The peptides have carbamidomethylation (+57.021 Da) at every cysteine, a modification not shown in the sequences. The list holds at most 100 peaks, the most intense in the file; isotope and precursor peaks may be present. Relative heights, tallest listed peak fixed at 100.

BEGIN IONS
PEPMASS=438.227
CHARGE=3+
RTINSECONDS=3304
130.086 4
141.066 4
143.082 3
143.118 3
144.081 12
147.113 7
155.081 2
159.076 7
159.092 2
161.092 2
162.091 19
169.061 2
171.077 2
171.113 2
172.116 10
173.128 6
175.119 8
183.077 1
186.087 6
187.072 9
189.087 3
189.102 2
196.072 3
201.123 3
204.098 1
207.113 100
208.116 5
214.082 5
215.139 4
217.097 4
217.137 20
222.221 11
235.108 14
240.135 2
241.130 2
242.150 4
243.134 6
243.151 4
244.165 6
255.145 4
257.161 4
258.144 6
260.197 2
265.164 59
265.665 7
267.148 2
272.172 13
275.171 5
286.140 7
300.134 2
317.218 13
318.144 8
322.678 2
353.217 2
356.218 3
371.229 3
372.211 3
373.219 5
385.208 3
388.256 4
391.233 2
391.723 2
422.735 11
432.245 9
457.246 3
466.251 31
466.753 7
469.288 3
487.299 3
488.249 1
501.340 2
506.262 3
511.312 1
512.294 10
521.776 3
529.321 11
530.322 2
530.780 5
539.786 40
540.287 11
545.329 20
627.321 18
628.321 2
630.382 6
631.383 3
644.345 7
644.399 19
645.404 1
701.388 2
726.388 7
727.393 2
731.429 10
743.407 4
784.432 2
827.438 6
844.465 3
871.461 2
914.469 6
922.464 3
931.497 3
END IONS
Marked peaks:
m/z 175.119: y1
m/z 272.172: y2
m/z 529.321: y4
m/z 265.164: y4(2+)
m/z 644.345: y5
m/z 322.678: y5(2+)
m/z 372.211: y6(2+)
m/z 844.465: y7
m/z 422.735: y7(2+)
m/z 931.497: y8
m/z 466.251: y8(2+)
m/z 539.786: y9(2+)
m/z 235.108: b2
m/z 255.145: y2-NH3
m/z 511.312: y4-H2O
m/z 512.294: y4-NH3
m/z 627.321: y5-NH3
m/z 726.388: y6-NH3
m/z 827.438: y7-NH3
m/z 914.469: y8-NH3
m/z 457.246: y8-H2O(2+)
m/z 530.780: y9-H2O(2+)
m/z 217.097: b2-H2O
m/z 207.113: a2
m/z 161.092: internal ST-CO
m/z 171.077: internal ST-H2O
m/z 173.128: internal TV-CO
m/z 189.087: internal ST
m/z 201.123: internal TV
m/z 208.116: a2 M+1
m/z 265.665: y4(2+) M+1
m/z 466.753: y8(2+) M+1
m/z 530.322: y4 M+1
m/z 540.287: y9(2+) M+1
m/z 628.321: y5-NH3 M+1
m/z 727.393: y6-NH3 M+1
Peptide: SFFSTVDTRPR, 0.99
PTMs: none
Chemical formula: C58H89N17O18
Explained intensity: 56%
Bond coverage: 8 of 10
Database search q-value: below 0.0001
Measured neutral mass: 1311.659 Da
Residues whose order the peaks leave open: S1-F2, T8-R9

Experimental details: The specimen is from Cajanus cajan. Conditions of this sample: material: leaf. Peptides were generated by digestion with trypsin. Measured on Q Exactive HF.